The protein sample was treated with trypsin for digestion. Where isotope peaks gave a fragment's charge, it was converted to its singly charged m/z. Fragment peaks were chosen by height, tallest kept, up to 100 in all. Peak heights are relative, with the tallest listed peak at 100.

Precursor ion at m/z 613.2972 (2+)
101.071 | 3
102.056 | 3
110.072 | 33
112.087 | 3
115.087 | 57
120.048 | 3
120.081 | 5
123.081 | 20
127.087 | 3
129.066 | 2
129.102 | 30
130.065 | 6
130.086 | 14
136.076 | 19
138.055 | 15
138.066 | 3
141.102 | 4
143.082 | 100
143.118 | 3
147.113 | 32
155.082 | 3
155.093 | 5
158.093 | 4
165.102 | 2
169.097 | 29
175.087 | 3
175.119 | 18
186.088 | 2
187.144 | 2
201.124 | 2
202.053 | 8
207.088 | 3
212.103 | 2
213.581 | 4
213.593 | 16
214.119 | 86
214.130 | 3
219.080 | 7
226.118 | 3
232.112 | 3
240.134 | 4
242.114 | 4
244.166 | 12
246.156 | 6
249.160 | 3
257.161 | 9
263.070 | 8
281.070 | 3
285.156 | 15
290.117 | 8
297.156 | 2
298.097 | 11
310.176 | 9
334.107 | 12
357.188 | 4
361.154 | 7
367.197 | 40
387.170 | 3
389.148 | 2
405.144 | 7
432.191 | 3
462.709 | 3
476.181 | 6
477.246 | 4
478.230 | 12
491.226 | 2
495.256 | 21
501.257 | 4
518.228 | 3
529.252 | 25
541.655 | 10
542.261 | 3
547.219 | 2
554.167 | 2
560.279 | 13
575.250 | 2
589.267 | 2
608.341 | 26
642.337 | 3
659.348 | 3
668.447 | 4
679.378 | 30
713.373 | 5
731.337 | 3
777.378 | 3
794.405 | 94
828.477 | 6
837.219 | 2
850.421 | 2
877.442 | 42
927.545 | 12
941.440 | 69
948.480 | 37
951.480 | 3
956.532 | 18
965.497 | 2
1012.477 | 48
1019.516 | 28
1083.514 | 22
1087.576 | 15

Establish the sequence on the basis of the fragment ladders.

The precursor's neutral mass is 1224.580 Da, given m/z 613.2972 and charge 2+.

y fragments, read from the C-terminus, starting with one water and one proton (19.018):
y1 147.113: +128.095 = K
y2 310.176: +163.063 = Y
y3 367.197: +57.021 = G
y4 495.256: +128.059 = Q
y5 608.341: +113.085 = L/I
y6 679.378: +71.037 = A
y7 794.405: +115.027 = D
y8 941.440: +147.035 = M(+15.99)
y9 1012.477: +71.037 = A
y10 1083.514: +71.037 = A
Subtracting the last y ion from MH+: 142.07 = possibly A + A

b series, N-terminal end first, starting from the mass of a proton (1.007):
b2 143.082: +142.075 = possibly A + A
b3 214.119: +71.037 = A
b4 285.156: +71.037 = A
b5 432.191: +147.035 = M(+15.99)
b6 547.219: +115.028 = D
b8 731.337: +184.118 = a gap that could be A + L/I

So far the sequence reads [gap 142.075]AAM(+15.99)DALQGYK, with masses in place of the unread parts. Any L could be I.

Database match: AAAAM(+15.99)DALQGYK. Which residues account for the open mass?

AA accounts for the 142.075 gap (calc. 142.074).
The whole peptide comes to 1224.581 Da, against 1224.580 measured.

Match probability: 0.99
Annotation: {"y1": 147.113, "y2": 310.176, "y3": 367.197, "y4": 495.256, "y5": 608.341, "y6": 679.378, "y7": 794.405, "y8": 941.440, "y9": 1012.477, "y10": 1083.514, "y10^2": 542.261, "b2": 143.082, "b3": 214.119, "b4": 285.156, "b5": 432.191, "b6": 547.219, "b8": 731.337, "y1-18": 129.102, "y1-17": 130.086, "y4-18": 477.246, "y4-17": 478.230, "y7-17": 777.378, "y8-64": 877.442, "y8-17^2": 462.709, "y9-64": 948.480, "y10-64": 1019.516, "a2": 115.087, "a4": 257.161, "int QG-28": 158.093, "int QG": 186.088, "int AM(+15.99)": 219.080, "int M(+15.99)D": 263.070, "int AAM(+15.99)": 290.117, "int AM(+15.99)D": 334.107, "int AAAM(+15.99)": 361.154, "int AAM(+15.99)D": 405.144, "imm(Q)": 101.071, "imm(Y)": 136.076}